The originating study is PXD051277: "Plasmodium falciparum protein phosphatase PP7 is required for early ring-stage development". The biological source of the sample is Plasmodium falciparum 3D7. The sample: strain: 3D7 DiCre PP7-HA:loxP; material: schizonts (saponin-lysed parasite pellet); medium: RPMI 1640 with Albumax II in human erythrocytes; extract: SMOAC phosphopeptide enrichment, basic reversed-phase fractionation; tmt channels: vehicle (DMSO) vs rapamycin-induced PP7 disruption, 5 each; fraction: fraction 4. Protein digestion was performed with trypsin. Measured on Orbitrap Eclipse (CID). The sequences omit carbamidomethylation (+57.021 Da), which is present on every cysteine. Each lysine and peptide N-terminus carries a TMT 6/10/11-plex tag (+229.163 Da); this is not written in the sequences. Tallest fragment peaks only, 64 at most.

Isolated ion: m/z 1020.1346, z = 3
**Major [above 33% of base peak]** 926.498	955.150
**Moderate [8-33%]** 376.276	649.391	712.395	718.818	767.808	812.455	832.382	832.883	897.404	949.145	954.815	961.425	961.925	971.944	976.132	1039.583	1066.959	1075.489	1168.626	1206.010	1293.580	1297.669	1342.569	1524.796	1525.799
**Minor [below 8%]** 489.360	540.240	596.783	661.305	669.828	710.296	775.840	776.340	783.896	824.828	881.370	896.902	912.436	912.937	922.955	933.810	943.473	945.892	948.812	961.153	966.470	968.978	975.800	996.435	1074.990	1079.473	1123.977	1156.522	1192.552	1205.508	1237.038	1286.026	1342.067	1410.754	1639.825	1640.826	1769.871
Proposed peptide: ERQS[+79.9663]GET[+79.9663]LEDNIEEINYCIK (prob. 99%)
Mods: phosphorylation on S4 and phosphorylation on T7 | Formula: C117[13C]8H204N30[15N]2O50P2S | Calculated mass: 3057.3809 Da | Error: +0.3 ppm | Precursor neutral mass: 3057.382 Da | Stretches of unproven order: E1-E6, T7-E9
Annotated peaks:
y1 376.276
y2 489.360
b7-H3PO4^2 540.240
b8-H3PO4^2 596.783
y3 649.391
b9-H3PO4^2 661.305
b9^2 710.296
b4-H3PO4 712.395
b10-H3PO4^2 718.818
b10^2 767.808
b11-H3PO4^2 775.840
b11-H3PO4^2 iso1 776.340
y4 812.455
b11^2 824.828
b12-H3PO4^2 832.382
b12-H3PO4^2 iso1 832.883
b12^2 881.370
b13-H3PO4^2 896.902
b13-H3PO4^2 iso1 897.404
y5 926.498
b13^2 945.892
b14-H3PO4^2 961.425
b14-H3PO4^2 iso1 961.925
b6 996.435
y6 1039.583
b15^2 1066.959
b16-H3PO4^2 1074.990
b16-H3PO4^2 iso1 1075.489
b7-H3PO4 1079.473
b16^2 1123.977
b17-H3PO4^2 1156.522
y7 1168.626
b8-H3PO4 1192.552
b17^2 1205.508
b17^2 iso1 1206.010
y8 1297.669
b19^2 1342.067
y9 1410.754
y10 1524.796
y10 iso1 1525.799
y11 1639.825
y11 iso1 1640.826